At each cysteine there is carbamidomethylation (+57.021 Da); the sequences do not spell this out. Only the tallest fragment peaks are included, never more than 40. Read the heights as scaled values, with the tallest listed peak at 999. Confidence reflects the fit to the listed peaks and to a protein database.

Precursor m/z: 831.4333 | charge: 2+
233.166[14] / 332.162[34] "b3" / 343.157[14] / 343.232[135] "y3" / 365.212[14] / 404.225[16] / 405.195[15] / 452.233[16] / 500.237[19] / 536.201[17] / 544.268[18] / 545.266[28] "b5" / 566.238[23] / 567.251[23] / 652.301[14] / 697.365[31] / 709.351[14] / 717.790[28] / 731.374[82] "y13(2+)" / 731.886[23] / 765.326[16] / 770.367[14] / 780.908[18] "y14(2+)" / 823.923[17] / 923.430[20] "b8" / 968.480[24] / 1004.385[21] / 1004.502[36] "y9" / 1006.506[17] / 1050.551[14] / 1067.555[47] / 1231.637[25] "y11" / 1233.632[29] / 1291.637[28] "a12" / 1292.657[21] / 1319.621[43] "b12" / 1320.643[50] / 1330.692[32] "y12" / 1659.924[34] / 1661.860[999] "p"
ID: TVMVNIENPEGIPVK + a sodium ion in place of a proton (+21.982 Da) (site open) 90%
Source protein: Complement C3 (C3, P01024)
Location: 162-176
Protein's organism: Homo sapiens

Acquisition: The sample under study is from Homo sapiens. Proteolytic enzyme: trypsin. Acquisition instrument: timsTOF Pro. The peak lists were processed by MaxQuant, which moves fragments of known charge to their 1+ m/z.